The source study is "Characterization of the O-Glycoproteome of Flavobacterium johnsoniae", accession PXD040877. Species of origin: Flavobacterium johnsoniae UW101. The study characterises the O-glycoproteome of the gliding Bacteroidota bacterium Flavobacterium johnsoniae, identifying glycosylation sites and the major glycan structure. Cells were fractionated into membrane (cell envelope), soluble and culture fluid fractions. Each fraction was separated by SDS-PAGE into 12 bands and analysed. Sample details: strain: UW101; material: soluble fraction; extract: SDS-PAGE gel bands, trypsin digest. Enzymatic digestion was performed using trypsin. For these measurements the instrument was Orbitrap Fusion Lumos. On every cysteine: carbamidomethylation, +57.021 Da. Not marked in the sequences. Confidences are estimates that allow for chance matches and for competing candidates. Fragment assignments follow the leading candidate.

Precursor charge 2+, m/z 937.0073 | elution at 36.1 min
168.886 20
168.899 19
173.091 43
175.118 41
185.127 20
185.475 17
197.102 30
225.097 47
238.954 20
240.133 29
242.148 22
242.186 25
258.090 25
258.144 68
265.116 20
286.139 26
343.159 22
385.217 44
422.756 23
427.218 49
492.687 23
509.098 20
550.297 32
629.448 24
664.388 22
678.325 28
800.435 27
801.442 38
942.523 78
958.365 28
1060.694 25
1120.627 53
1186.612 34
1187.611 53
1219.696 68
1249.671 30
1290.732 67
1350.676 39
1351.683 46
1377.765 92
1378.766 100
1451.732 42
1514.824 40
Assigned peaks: 1120.627 y_9, 1219.696 y_10, 1290.732 y_11, 1377.765 y_12, 1514.824 y_13, 173.091 b_2, 1378.766 y_12 iso1
Candidates, best first:
1. TAVSHSAVVEFIESLRK (0.90)
Chemical formula: C83H137N23O26
Calculated monoisotopic mass: 1872.0105 Da
Error: -5.6 ppm
Share of listed intensity explained: 29%
Backbone bonds with an ion: 6 of 16
Protein: 3-hydroxy-3-methylglutaryl coenzyme A reductase (Fjoh_1418, A5FK21)
Residues: 421-437
Organism: Flavobacterium johnsoniae
Neutral mass: 1872.000 Da
Residues the ladder does not order: T1-A2, V3-S4, V9-K17
Probable second peptide in the scan: SGIYTYGETVHIFVER/2 at m/z 935.96, with 175.118 y_1, 258.144 b_3, 550.297 y_4, 800.435 y_6, 1186.612 y_10